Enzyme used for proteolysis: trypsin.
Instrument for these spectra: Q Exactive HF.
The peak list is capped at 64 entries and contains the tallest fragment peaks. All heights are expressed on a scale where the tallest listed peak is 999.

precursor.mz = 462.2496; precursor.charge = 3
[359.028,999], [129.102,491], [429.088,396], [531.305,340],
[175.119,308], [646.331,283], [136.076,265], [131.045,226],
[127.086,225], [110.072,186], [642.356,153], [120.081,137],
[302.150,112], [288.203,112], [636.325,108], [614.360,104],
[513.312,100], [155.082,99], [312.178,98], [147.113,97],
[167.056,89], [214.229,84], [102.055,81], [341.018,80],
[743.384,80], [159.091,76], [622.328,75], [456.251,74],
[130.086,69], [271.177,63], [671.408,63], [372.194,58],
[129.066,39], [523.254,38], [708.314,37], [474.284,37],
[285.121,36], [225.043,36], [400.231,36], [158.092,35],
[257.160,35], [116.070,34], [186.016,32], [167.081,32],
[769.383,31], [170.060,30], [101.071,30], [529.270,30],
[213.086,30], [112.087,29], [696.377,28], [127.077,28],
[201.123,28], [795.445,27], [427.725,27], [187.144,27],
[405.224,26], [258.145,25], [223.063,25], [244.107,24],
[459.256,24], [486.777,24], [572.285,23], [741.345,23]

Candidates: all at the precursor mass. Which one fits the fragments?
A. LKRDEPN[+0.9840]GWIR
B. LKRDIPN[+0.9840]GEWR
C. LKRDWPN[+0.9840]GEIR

Pick A, LKRDEPN[+0.9840]GWIR.

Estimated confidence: 0.99
Ions assigned: 102.055 Imm-E, 112.087 Imm-R-NH3, 158.092 y_1-NH3, 159.091 Imm-W, 175.119 y_1, 257.160 b_4 2+, 271.177 y_2-NH3, 288.203 y_2, 372.194 y_6 2+, 400.231 int(KRD), 427.725 b_7 2+, 456.251 p-H2O 3+, 474.284 y_3, 513.312 b_4, 529.270 int(KRDE), 531.305 y_4, 572.285 y_9 2+, 614.360 a_5, 636.325 y_10 2+, 642.356 b_5, 646.331 y_5, 743.384 y_6